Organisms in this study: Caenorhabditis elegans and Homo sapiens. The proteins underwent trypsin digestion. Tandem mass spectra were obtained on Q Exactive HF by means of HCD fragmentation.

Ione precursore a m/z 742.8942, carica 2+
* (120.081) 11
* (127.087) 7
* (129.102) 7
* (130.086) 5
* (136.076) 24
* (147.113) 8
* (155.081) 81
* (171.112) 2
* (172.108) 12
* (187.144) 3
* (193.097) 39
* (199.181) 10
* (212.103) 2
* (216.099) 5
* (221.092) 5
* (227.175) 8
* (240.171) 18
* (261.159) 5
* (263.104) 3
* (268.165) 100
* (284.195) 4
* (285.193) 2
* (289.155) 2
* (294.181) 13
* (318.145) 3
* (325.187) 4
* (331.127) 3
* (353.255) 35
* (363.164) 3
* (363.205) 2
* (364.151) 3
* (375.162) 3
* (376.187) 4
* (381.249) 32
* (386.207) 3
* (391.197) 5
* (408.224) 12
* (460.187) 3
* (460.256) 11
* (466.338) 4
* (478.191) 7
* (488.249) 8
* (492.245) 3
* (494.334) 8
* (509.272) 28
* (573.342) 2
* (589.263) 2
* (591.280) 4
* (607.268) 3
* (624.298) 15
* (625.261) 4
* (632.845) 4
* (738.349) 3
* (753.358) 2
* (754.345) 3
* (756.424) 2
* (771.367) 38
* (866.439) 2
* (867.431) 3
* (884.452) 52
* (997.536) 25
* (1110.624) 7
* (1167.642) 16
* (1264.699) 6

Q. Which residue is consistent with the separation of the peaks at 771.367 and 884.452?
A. Observed difference: 113.085. Matching residue: leucine or isoleucine (L/I). Residue mass: 113.084.

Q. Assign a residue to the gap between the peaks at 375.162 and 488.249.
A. Taking the difference yields 113.087, in agreement with leucine or isoleucine (L/I), residue mass 113.084.

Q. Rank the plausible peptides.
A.
* GYPGLIIFDTNFK (99%)

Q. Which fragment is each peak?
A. 147.11 -> y1 | 294.18 -> y2 | 408.22 -> y3 | 509.27 -> y4 | 624.30 -> y5 | 771.37 -> y6 | 884.45 -> y7 | 997.54 -> y8 | 1110.62 -> y9 | 1167.64 -> y10 | 1264.70 -> y11 | 632.85 -> y11^2 | 221.09 -> b2 | 318.15 -> b3 | 375.16 -> b4 | 488.25 -> b5 | 129.10 -> y1-H2O | 130.09 -> y1-NH3 | 391.20 -> y3-NH3 | 492.25 -> y4-NH3 | 607.27 -> y5-NH3 | 753.36 -> y6-H2O | 754.35 -> y6-NH3 | 866.44 -> y7-H2O | 867.43 -> y7-NH3 | 193.10 -> a2 | 460.26 -> a5 | 127.09 -> int(PG-CO) | 155.08 -> int(PG) | 171.11 -> int(GL) | 199.18 -> int(LI-CO) | 216.10 -> int(TN) | 227.18 -> int(LI) | 261.16 -> int(IF) | 263.10 -> int(FD) | 268.17 -> int(PGL) | 284.20 -> int(GLI) | 331.13 -> int(DTN) | 363.16 -> int(TNF) | 364.15 -> int(FDT) | 376.19 -> int(IFD) | 381.25 -> int(PGLI) | 478.19 -> int(FDTN) | 494.33 -> int(PGLII) | 120.08 -> imm F | 136.08 -> imm Y

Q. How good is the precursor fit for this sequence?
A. We calculate m/z 742.8928, so the error is +1.8 ppm.